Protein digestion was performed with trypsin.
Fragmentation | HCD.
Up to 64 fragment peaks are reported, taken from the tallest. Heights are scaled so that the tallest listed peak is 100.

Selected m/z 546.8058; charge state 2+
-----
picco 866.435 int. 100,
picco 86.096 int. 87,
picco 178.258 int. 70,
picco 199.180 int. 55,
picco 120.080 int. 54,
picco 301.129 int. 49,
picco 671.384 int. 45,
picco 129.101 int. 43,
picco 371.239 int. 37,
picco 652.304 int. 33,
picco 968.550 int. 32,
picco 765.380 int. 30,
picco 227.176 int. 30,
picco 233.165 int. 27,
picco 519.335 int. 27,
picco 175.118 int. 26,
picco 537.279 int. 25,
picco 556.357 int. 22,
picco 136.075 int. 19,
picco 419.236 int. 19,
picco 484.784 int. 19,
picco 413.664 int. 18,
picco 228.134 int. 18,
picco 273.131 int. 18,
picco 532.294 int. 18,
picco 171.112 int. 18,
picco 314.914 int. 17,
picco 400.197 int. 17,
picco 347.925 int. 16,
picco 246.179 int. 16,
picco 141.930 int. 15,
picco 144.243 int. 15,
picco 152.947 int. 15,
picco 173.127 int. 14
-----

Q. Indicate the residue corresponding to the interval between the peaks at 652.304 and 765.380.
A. Subtraction gives 113.076, which matches the residue mass of leucine or isoleucine (L/I) (113.084).

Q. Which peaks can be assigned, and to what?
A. {"y1+": 175.12, "y5+": 537.28, "y6+": 652.30, "y7+": 765.38, "y8+": 866.44, "b2+": 227.18, "a2+": 199.18, "imm L/I": 86.10, "imm F": 120.08}

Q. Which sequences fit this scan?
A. ILTIDFGGTR
Probability correct: 99%
Could also be: none

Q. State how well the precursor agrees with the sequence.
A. That is an error of -0.4 ppm, since the calculated m/z is 546.8060.

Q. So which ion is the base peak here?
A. The peak at m/z 866.435 is the ion y8+, which here means the last 8 residues (TIDFGGTR), charge 1+.

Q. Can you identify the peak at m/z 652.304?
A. Peak m/z 652.304 -> y6+: the last 6 residues (DFGGTR), charge 1+.